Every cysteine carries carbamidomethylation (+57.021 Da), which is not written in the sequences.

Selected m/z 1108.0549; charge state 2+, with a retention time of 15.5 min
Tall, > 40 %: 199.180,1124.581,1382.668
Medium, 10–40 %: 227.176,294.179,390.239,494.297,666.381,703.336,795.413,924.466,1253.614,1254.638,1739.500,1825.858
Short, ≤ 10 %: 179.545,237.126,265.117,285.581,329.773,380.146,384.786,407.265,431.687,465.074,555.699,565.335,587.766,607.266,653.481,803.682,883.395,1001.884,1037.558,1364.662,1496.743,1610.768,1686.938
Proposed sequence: LIYTDNLEESLEETASLFK
Confidence: very strong, 99%
Next best: none close
Monoisotopic mass: 2214.0944 Da | Cleavages seen: 12 of 18 | Neutral mass: 2214.095 Da
Peak assignments:
m/z 199.180: a2+
m/z 227.176: b2+
m/z 237.126: int(YT-CO)
m/z 265.117: int(YT)
m/z 294.179: y2+
m/z 380.146: int(YTD)
m/z 390.239: b3+
m/z 407.265: y3+
m/z 494.297: y4+
m/z 565.335: y5+
m/z 666.381: y6+
m/z 703.336: b6-NH3+
m/z 924.466: y8+
m/z 1037.558: y9+
m/z 1124.581: y10+
m/z 1253.614: y11+
m/z 1254.638: y11+ iso1
m/z 1364.662: y12-H2O+
m/z 1382.668: y12+
m/z 1825.858: y16+

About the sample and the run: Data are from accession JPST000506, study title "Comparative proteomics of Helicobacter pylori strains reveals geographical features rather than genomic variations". Protein cleavage by trypsin.